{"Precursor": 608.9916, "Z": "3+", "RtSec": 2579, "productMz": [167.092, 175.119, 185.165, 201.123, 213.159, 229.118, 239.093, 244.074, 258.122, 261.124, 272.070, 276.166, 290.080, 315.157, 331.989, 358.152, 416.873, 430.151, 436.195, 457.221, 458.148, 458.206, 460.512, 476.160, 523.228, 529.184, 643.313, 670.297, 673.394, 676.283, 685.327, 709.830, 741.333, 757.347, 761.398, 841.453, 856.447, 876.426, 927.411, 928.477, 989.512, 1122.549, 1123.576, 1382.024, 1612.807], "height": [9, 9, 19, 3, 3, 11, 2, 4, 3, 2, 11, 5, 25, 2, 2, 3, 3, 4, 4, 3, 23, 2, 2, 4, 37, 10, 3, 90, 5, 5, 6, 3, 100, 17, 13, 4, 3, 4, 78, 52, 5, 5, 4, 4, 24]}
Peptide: IVEVVYH(+57.02)PSNNELVR
Confidence: weak, 40%
Other candidates: nothing close
Neutral mass: 1823.953 Da
Marked peaks:
  175.119 y1
  185.165 a2
  213.159 b2
  643.313 y10(2+)
  856.447 y14(2+)
  928.477 y8
  1122.549 y9
  1612.807 y13

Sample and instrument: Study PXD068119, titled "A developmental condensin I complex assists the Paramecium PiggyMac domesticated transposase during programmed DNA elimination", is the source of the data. Sampled organism(s): Paramecium tetraurelia. Digested with trypsin. Data were collected on timsTOF Pro 2.